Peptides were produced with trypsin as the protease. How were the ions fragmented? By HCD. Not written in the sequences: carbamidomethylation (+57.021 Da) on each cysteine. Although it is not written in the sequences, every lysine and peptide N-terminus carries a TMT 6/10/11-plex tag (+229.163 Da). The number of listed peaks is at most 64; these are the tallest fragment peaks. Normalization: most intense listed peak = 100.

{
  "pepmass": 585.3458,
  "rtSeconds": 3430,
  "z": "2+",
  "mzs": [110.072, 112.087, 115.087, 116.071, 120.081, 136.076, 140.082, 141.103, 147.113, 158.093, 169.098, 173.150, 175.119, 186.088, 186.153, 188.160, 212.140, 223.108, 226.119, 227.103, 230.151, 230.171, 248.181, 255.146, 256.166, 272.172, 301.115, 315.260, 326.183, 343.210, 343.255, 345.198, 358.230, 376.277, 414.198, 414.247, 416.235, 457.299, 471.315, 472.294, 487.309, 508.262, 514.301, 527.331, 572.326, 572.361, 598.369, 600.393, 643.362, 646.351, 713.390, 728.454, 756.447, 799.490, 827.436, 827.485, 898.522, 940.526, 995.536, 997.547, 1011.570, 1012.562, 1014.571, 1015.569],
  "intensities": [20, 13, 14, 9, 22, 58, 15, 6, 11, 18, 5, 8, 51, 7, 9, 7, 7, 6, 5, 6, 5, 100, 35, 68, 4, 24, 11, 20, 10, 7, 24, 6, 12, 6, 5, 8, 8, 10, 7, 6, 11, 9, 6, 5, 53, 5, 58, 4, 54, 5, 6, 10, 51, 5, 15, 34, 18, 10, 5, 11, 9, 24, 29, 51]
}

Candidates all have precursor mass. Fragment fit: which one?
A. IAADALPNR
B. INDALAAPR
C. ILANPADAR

B. Tally of matched b and y ions: 3 for A, 15 for B and 3 for C.

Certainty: very high
Marked peaks: imm. R-NH3 112.087 | int AP-CO 141.103 | y1-NH3 158.093 | int AP 169.098 | y1 175.119 | cleaved tag 230.171 | y2-NH3 255.146 | int ALA 256.166 | y2 272.172 | int NDA 301.115 | a1 315.260 | y3-NH3 326.183 | y3 343.210 | b1 343.255 | int NDAL 414.198 | y4 414.247 | b2 457.299 | y5 527.331 | b3 572.326 | y6 598.369 | b4 643.362 | y7 713.390 | a5 728.454 | b5 756.447 | a6 799.490 | y8 827.436 | b6 827.485 | b7 898.522